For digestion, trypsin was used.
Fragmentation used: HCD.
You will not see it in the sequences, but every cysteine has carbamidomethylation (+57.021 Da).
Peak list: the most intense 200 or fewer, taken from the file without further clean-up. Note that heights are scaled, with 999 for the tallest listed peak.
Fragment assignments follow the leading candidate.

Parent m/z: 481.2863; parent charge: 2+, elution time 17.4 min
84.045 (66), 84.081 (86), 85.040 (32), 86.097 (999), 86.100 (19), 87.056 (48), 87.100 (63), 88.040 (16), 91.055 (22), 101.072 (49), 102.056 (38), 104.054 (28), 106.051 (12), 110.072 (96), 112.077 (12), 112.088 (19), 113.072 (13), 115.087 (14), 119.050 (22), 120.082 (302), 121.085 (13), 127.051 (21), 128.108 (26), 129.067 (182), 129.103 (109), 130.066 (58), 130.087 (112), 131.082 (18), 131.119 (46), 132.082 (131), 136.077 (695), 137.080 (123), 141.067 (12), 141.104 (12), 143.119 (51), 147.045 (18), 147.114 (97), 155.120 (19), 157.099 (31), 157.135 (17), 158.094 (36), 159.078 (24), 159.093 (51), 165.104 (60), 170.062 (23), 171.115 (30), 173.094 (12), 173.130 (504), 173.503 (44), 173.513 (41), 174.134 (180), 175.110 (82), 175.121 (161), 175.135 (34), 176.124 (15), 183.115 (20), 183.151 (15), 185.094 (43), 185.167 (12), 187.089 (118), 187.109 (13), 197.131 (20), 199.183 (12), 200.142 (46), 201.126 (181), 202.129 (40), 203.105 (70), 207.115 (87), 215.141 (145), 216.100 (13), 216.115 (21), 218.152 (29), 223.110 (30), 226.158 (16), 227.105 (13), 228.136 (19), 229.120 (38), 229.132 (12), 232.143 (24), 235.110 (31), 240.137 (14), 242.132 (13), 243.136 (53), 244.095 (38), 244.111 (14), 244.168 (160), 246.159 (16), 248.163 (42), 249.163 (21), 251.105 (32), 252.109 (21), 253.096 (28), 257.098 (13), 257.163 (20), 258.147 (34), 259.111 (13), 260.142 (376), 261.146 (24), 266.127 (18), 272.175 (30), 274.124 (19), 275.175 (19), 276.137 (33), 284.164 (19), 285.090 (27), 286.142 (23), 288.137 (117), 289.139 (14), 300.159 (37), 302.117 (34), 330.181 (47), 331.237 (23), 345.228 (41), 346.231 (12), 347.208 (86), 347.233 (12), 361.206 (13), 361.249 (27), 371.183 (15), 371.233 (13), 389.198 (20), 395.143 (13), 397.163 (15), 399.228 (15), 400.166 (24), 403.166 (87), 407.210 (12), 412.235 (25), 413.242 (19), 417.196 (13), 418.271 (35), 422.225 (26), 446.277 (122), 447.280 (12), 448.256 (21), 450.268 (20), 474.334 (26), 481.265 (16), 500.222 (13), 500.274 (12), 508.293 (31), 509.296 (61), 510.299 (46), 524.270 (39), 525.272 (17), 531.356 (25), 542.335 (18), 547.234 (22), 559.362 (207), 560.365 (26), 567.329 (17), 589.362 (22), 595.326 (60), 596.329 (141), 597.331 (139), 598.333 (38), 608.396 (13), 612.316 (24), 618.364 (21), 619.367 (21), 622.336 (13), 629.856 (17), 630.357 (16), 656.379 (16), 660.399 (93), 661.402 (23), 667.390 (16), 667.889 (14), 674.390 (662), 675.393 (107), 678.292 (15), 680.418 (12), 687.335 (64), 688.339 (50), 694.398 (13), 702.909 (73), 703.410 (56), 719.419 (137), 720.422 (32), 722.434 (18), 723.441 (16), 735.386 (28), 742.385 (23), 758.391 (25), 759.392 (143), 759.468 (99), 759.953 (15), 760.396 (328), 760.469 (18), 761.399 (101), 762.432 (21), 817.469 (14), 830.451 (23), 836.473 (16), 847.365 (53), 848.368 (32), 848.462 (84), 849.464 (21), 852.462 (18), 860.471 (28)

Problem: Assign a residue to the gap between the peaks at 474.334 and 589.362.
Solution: That is a gap of 115.028, so it matches aspartate (D) (residue mass 115.027).

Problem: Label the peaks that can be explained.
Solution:
y1 +K: 147.11
y2 +T: 248.16
y3 +L: 361.25
y4 +I: 474.33
y5 +D: 589.36
y6 +A: 660.40
y7 +V: 759.47
b2 +TT: 203.11
y1-H2O: 129.10
y1-NH3: 130.09
y7-H2O²⁺: 371.23
b2-H2O: 185.09
b3-H2O: 284.16
a2: 175.11
K-NH3 immonium: 84.08
L/I immonium: 86.10
D immonium: 88.04
L/I immonium iso1: 87.10
y6 iso1: 661.40
y7 iso1: 760.47

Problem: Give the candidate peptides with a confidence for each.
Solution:
* TTVADILTK - 99%

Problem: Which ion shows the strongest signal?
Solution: The ion L/I immonium gives the peak at m/z 86.097; it corresponds to the immonium ion of leucine or isoleucine.

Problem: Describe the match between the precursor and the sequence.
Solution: We calculate m/z 481.2819, so the error is +9.2 ppm.